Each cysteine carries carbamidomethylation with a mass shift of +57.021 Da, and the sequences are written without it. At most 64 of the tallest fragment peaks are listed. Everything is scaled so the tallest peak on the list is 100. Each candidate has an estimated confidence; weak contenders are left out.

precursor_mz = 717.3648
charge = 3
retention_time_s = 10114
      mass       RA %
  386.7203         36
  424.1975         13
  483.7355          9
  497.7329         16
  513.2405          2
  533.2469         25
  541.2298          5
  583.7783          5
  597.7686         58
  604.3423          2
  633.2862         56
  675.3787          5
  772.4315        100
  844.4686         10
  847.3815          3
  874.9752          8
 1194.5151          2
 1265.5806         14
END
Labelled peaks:
772.4315 y7
597.7686 b10++
633.2862 b11++
386.7203 y7++
533.2469 b9++
497.7329 b8++
1265.5806 b11
424.1975 b7++
675.3787 y6
847.3815 b7
604.3423 y5
513.2405 internal VHEF
1194.5151 b10
Putative peptide: IACHVHEFAEALPAASWLK
Confidence: high
Lower-ranked matches: none close
Modifications: only the fixed ones
Formula: C99H148N26O26S
Intensity explained: 90%
Backbone bonds with an ion: 8 of 18
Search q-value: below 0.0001
Organism: Pseudomonas putida
Precursor neutral mass: 2149.073 Da
Order taken from the database: I1-E7, A15-K19

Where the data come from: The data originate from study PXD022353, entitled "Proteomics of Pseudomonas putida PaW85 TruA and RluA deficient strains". The sample was taken from Pseudomonas putida KT2440. Experimental condition: strain: PaW85 (KT2440 isogenic); material: whole cells; genotype: rluA deletion; medium: M9 glucose + casamino acids; time: mid-log phase. enzyme=trypsin. These spectra were measured on LTQ Orbitrap XL.